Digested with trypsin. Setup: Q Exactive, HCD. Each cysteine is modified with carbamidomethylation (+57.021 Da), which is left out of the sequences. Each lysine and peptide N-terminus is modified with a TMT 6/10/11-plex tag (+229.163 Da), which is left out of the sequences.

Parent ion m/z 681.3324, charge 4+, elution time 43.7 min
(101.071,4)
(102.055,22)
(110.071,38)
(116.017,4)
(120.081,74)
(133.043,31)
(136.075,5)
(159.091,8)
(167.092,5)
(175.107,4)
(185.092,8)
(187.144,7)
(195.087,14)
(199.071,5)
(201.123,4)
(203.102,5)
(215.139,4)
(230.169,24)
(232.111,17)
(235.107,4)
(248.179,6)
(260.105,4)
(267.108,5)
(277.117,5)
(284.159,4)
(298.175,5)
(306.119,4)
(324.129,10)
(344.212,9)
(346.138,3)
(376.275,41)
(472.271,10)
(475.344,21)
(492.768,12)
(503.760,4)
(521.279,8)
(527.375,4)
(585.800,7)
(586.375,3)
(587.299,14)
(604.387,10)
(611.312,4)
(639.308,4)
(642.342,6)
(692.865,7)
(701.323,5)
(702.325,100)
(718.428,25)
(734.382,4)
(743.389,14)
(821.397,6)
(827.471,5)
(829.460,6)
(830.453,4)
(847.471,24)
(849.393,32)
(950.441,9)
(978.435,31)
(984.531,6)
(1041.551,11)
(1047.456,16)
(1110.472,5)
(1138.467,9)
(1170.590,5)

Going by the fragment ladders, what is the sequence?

Precursor neutral mass is 2721.300 Da (m/z 681.3324, charge state 4+).

y ladder (C-terminus first), start = water + proton (19.018):
y1 376.275: +357.257 = K(+229.16)
y2 475.344: +99.069 = V
y3 604.387: +129.043 = E
y4 718.428: +114.041 = N
y5 847.471: +129.043 = E
y6 984.531: +137.060 = H
y7 1041.551: +57.020 = G
y8 1170.590: +129.039 = E
Intact peptide (MH+) less the final y ion: 1551.72 = a stretch of undetermined residues

b-ion series, N-terminus onward, starting at 1.007 (a proton):
b1 344.212: +343.205 = N with the terminal +229.16
b2 472.271: +128.059 = Q
b3 587.299: +115.028 = D
b4 702.325: +115.026 = D
b5 849.393: +147.068 = F
b6 978.435: +129.042 = E
b7 1138.467: +160.032 = C(+57.02)

Given the precursor mass, the b ion at 1138.467 and the y ion at 1170.590 break bonds that are 414.26 apart: a stretch of undetermined residues

Together the steps give NQDDFEC{414.26}EGHENEVK, with each open stretch written as its mass.

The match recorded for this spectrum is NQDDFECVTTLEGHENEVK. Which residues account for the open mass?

414.26 Da is VTTL, whose residues add up to 414.248.
Peptide mass: 2721.296 Da (calculated).

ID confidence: confident, 99%
Identified fragments: Q immonium at 101.071; E immonium at 102.055; H immonium at 110.071; F immonium at 120.081; C(cam) immonium at 133.043; internal GH-CO at 167.092; internal TT-CO at 175.107; internal TT-H2O at 185.092; internal TL-CO at 187.144; internal GH at 195.087; internal VT at 201.123; internal TT at 203.102; internal TL at 215.139; tag ion at 230.169; internal CV-CO at 232.111; internal CV at 260.105; internal HE at 267.108; internal FE at 277.117; internal EGH-H2O at 306.119; internal EGH at 324.129; b_1 at 344.212; y_1 at 376.275; b_2 at 472.271; y_2 at 475.344; y_6^2 at 492.768; y_7^2 at 521.279; y_8^2 at 585.800; y_3-H2O at 586.375; b_3 at 587.299; y_3 at 604.387; y_9^2 at 642.342; y_10^2 at 692.865; b_4 at 702.325; y_4 at 718.428; y_11-H2O^2 at 734.382; y_11^2 at 743.389; a_5 at 821.397; y_5-H2O at 829.460; y_5 at 847.471; b_5 at 849.393; a_6 at 950.441; b_6 at 978.435; y_6 at 984.531; y_7 at 1041.551; a_7 at 1110.472; b_7 at 1138.467; y_8 at 1170.590